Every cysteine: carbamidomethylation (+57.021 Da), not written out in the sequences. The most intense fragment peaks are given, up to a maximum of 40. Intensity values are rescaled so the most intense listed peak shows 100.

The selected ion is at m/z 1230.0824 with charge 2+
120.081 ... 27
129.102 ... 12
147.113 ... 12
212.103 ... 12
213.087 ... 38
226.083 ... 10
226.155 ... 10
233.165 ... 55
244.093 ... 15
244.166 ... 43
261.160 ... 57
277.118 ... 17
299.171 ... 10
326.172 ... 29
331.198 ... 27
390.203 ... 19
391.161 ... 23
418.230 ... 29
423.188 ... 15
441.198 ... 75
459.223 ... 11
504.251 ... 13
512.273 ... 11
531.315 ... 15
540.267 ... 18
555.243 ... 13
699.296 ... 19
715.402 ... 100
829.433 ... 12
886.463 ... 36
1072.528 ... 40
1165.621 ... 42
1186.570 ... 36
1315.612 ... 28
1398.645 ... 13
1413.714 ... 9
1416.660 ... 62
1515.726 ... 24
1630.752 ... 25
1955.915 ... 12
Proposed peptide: IFENPDLDVTENGEGNPSLSSPK 99%
Modifications: none | Chemical formula: C105H163N27O41 | Theoretical neutral mass: 2458.1500 Da | Precursor mass error: +0.1 ppm | Explained intensity: 85% | Residues whose order the peaks leave open: I1-F2, P5-D8, G13-E14, G15-N16, P17-S18
Peak assignments: y7 = 715.40; internal PDLD = 441.20; y14 = 1416.66; b2 = 261.16; a2 = 233.17; y2 = 244.17; y11 = 1072.53; internal PD = 213.09; y9 = 886.46; y12 = 1186.57; internal PDL = 326.17; y4 = 418.23; y13 = 1315.61; immonium F = 120.08; y3 = 331.20; y15 = 1515.73; internal FEN = 391.16; b6-NH3 = 699.30; b3 = 390.20; internal PDLDV = 540.27; internal FE = 277.12; internal EN = 244.09; y5 = 531.32; y14-H2O = 1398.65; y1-H2O = 129.10; y1 = 147.11; y19 = 1955.92; internal NP = 212.10; internal EN-H2O = 226.08; y2-H2O = 226.16

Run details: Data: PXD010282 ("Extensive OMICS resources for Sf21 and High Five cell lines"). Species in the dataset: Spodoptera frugiperda and Trichoplusia ni. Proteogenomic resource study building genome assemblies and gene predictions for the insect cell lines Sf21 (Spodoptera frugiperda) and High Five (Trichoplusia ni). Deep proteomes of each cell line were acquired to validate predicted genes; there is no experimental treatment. The sample: strain: Sf21; material: cells; extract: tryptic peptides, high pH reversed-phase prefractionated; method: MaxQuant Andromeda peak list, HCD FTMS. The digestion used trypsin. The peak lists were processed by MaxQuant, which moves fragments of known charge to their 1+ m/z.